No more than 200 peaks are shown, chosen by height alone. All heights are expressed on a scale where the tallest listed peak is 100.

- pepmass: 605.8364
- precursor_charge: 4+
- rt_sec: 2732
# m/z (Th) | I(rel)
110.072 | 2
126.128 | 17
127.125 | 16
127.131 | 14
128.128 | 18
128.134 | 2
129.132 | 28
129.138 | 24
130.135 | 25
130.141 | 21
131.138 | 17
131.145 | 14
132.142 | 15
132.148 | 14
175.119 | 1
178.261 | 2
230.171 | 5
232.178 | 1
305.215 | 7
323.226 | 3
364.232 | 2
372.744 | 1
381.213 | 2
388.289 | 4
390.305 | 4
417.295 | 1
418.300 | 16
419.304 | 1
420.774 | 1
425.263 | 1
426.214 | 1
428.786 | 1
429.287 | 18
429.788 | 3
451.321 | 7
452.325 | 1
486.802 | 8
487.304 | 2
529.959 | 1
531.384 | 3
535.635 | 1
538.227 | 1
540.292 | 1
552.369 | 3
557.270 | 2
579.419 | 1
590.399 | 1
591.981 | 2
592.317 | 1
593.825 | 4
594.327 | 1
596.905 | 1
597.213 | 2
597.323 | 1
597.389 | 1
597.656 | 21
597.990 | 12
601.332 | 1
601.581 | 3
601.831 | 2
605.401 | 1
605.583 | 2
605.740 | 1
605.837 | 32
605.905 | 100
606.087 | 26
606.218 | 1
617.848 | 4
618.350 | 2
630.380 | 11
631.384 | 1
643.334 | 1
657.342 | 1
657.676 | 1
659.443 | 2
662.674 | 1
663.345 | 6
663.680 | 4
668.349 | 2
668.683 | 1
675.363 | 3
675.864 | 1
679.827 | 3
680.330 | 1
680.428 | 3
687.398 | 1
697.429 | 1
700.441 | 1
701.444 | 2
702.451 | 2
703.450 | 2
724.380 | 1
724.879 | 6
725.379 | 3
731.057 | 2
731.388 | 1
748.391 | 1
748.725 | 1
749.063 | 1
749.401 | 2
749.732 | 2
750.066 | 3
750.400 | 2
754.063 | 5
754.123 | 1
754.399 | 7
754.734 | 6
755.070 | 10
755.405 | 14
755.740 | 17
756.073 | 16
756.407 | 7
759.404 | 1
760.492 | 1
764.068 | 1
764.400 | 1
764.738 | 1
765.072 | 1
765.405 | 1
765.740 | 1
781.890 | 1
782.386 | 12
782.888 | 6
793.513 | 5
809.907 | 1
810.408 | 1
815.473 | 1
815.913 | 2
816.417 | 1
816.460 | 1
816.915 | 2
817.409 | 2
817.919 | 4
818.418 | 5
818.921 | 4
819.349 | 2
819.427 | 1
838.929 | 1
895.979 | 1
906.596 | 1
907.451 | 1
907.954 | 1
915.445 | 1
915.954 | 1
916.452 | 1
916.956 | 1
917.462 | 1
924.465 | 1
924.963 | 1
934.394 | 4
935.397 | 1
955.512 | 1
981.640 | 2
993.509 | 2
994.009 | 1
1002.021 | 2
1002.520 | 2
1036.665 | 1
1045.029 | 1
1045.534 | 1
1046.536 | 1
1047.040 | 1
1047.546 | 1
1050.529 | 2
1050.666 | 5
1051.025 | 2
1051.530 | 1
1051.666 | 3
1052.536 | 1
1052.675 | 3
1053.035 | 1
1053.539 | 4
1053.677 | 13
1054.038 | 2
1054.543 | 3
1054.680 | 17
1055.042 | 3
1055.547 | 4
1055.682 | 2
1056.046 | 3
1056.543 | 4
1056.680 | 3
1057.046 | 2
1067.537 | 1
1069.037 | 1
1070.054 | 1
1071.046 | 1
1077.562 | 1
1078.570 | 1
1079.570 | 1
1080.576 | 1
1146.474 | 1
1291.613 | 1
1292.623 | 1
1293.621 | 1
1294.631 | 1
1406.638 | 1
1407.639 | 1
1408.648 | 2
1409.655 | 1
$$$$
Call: (+304.21)-IPDGERVDFDDIHRK(+304.21) [very high]
Mods: a TMTpro tag on the N-terminus and a TMTpro tag on K15; Formula: C94[13C]14H172N26[15N]4O32; Theoretical neutral mass: 2419.3105 Da; Mass error: +2.5 ppm; Bonds covered: 11 of 14; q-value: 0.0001; From protein: Troponin T, cardiac muscle (Tnnt2, P50752); Order not shown by the fragments: P2-D3, R6-V7, F9-D10
Ion assignments: 110.072 [imm H], 126.128 [tag reporter], 127.125 [tag reporter], 127.131 [tag reporter], 128.128 [tag reporter], 128.134 [tag reporter], 129.132 [tag reporter], 129.138 [tag reporter], 130.135 [tag reporter], 130.141 [tag reporter], 131.138 [tag reporter], 131.145 [tag reporter], 132.142 [tag reporter], 132.148 [tag reporter], 305.215 [tag ion], 364.232 [y(3)-NH3++], 372.744 [y(3)++], 390.305 [a(1)], 418.300 [b(1)], 419.304 [b(1) isotope], 420.774 [y(4)-NH3++], 429.287 [y(4)++], 429.788 [y(4)++ isotope], 451.321 [y(1)], 452.325 [y(1) isotope], 486.802 [y(5)++], 487.304 [y(5)++ isotope], 535.635 [y(10)+++], 590.399 [y(2)-NH3], 593.825 [b(8)++], 594.327 [b(8)++ isotope], 597.656 [y(12)+++], 597.990 [y(12)+++ isotope], 601.332 [precursor-H2O++++], 601.581 [precursor-NH3++++], 601.831 [precursor-NH3++++ isotope], 605.837 [precursor++++], 606.087 [precursor++++ isotope], 617.848 [y(7)++], 618.350 [y(7)++ isotope], 630.380 [b(3)], 631.384 [b(3) isotope], 657.342 [b(14)+++], 657.676 [b(14)+++ isotope], 668.349 [y(14)+++], 668.683 [y(14)+++ isotope], 675.363 [y(8)++], 675.864 [y(8)++ isotope], 687.398 [b(4)], 724.879 [b(10)++], 725.379 [b(10)++ isotope], 782.386 [b(11)++], 782.888 [b(11)++ isotope], 838.929 [b(12)++], 895.979 [y(12)++], 907.451 [b(13)++], 907.954 [b(13)++ isotope], 955.512 [b(6)-NH3], 993.509 [y(14)-NH3++], 994.009 [y(14)-NH3++ isotope], 1002.021 [y(14)++], 1002.520 [y(14)++ isotope]

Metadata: The sample originates from Mus musculus. Digestion was done with trypsin. Recorded with HCD fragmentation (instrument: Orbitrap Fusion Lumos).